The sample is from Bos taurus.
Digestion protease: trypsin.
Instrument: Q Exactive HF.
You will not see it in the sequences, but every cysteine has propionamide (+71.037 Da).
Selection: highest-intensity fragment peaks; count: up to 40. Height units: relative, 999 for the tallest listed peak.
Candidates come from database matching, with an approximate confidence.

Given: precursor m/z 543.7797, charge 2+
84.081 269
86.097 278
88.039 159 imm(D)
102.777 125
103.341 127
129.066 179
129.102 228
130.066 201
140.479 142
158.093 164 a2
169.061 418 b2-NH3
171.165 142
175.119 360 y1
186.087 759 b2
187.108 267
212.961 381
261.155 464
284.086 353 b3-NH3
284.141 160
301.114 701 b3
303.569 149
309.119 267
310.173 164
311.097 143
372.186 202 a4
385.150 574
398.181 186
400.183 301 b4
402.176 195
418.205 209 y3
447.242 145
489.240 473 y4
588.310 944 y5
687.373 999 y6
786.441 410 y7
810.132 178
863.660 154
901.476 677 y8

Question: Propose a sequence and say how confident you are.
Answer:
1. GQDVVVAQDR (99%)

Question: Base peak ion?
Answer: The identity of the m/z 687.373 peak is y6: the last 6 residues (VVAQDR), charge 1+.

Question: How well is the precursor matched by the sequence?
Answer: m/z (calc) = 543.7805; error = -1.6 ppm.